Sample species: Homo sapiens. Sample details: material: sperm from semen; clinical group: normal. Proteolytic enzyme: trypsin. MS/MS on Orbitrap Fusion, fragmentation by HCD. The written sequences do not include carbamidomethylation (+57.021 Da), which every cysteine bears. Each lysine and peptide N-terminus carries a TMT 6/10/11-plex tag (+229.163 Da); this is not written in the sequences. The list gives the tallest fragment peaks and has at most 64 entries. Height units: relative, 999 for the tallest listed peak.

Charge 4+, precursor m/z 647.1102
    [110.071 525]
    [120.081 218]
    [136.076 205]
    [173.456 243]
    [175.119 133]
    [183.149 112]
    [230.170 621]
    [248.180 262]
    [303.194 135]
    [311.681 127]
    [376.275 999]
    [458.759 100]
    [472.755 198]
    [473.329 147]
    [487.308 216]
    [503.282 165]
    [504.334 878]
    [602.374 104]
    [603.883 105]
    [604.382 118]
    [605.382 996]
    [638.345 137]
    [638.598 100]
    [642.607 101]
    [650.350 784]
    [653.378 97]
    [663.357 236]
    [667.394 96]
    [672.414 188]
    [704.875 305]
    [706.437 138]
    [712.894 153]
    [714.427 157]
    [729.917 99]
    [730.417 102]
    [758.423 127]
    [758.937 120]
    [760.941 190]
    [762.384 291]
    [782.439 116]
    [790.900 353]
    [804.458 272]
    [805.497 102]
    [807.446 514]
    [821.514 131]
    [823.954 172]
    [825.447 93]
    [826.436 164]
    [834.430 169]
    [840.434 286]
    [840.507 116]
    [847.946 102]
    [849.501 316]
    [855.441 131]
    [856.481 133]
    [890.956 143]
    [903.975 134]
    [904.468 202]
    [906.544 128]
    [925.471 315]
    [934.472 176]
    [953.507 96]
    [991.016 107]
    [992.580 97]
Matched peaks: 376.28 -> y(1) | 504.33 -> y(2) | 605.38 -> y(3) | 303.19 -> y(3)(2+) | 805.50 -> y(5) | 906.54 -> y(6) | 503.28 -> b(2) | 650.35 -> b(3) | 834.43 -> b(5) | 704.88 -> b(8)(2+) | 762.38 -> b(9)(2+) | 790.90 -> b(10)(2+) | 840.43 -> b(11)(2+) | 890.96 -> b(12)(2+) | 934.47 -> b(13)(2+) | 991.02 -> b(14)(2+) | 487.31 -> y(2)-NH3 | 925.47 -> b(13)-H2O(2+) | 642.61 -> precursor-H2O(4+) | 120.08 -> Imm-F | 230.17 -> cleaved tag
Ranking: {"SWFPSCGKN[Deamidated]GVTSLTQK": "very likely, 90%"}
Chemical formula: C107[13C]12H188N25[15N]3O33S
Theoretical neutral mass: 2584.3928 Da
Explained intensity: 51%
Bonds covered: 12 of 16
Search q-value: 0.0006
Organism: Homo sapiens
Observed mass: 2584.412 Da